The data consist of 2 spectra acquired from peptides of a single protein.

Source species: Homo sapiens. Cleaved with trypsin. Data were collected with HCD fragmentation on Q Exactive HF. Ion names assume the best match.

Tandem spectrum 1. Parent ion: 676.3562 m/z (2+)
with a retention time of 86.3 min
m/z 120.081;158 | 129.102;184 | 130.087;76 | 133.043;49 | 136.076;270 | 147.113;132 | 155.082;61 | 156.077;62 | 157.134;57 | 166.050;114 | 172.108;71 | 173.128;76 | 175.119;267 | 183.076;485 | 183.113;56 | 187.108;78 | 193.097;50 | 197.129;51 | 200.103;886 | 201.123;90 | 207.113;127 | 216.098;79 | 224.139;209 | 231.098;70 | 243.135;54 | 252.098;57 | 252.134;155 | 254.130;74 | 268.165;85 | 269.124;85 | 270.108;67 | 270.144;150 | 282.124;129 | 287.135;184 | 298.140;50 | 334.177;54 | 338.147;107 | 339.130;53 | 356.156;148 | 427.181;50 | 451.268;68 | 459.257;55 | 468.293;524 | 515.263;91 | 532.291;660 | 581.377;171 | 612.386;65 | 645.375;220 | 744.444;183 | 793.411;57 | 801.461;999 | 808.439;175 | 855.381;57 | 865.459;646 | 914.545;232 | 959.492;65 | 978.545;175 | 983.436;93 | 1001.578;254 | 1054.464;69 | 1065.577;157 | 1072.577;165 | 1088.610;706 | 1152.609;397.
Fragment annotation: y1 +R = 175.119, y4 +PLM[Oxidation] = 532.291, y5 +I = 645.375, y6 +Y = 808.439, y7 +G = 865.459, y8 +L = 978.545, y9 +S = 1065.577, y10 +S = 1152.609, b2 +AQ = 200.103, b3 +S = 287.135, y4-64 = 468.293, y4-17 = 515.263, y5-64 = 581.377, y6-64 = 744.444, y7-64 = 801.461, y8-64 = 914.545, y9-64 = 1001.578, y10-64 = 1088.610, b2-17 = 183.076, b3-18 = 269.124, b3-17 = 270.108, b4-18 = 356.156, a2 = 172.108, int(SL-28) = 173.128, int(SL-18) = 183.113, int(SL) = 201.123, int(QS) = 216.098, int(LGY) = 334.177, immonium Y = 136.076
Rank 1: AQSSLGYIPLM[Oxidation]R
Match probability: 99%

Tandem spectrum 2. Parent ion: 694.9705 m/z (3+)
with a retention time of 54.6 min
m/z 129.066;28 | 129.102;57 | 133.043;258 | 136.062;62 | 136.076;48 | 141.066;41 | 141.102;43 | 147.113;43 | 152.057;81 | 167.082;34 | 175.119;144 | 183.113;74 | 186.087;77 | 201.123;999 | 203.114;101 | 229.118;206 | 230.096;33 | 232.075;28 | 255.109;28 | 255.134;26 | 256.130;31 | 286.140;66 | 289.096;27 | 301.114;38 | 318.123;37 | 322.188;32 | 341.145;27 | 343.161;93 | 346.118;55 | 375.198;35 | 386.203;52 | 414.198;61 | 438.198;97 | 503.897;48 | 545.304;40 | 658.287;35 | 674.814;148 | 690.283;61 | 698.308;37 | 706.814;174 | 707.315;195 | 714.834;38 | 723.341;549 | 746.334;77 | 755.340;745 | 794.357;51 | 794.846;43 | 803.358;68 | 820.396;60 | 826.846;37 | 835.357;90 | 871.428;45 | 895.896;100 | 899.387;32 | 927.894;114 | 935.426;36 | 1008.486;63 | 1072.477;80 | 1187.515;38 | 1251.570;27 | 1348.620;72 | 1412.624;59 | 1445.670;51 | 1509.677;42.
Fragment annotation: y1 +R = 175.119, y3 +AE = 375.198, y5 +GL = 545.304, y7 +M[Oxidation]Q = 820.396, y8 +D = 935.426, y9 +H = 1072.477, y10 +D = 1187.515, y11^2 +Q = 658.287, y12 +P = 1412.624, y12^2 = 706.814, y13 +P = 1509.677, y13^2 = 755.340, y14^2 +C[Carbamidomethyl] = 835.357, y16^2 +GA = 899.387, y17^2 +G = 927.894, b2 +DL = 229.118, b3 +G = 286.140, b4 +G = 343.161, b5 +A = 414.198, y8-64 = 871.428, y9-64 = 1008.486, y11-64 = 1251.570, y12-64 = 1348.620, y12-64^2 = 674.814, y13-64 = 1445.670, y13-64^2 = 723.341, y13-18^2 = 746.334, y14-64^2 = 803.358, y14-17^2 = 826.846, y17-64^2 = 895.896, a2 = 201.123, a5 = 386.203, int(GA) = 129.066, int(QG) = 186.087, int(AC[Carbamidomethyl]) = 232.075, int(GAC[Carbamidomethyl]) = 289.096, int(PQD) = 341.145, int(GGAC[Carbamidomethyl]) = 346.118, int(PPQD) = 438.198, int(PPQDHD) = 690.283, immonium C(cam) = 133.043, y12^2 isotope = 707.315
Rank 1: DLGGAC[Carbamidomethyl]PPQDHDM[Oxidation]QGLAER
Match probability: 99%

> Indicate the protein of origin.
Serine/threonine-protein kinase D2 (PRKD2, Q9BZL6).

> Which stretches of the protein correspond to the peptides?
AQSSLGYIPLMR (372-383), DLGGACPPQDHDMQGLAER (856-874).

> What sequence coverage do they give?
31 of 878 residues, which is 4%.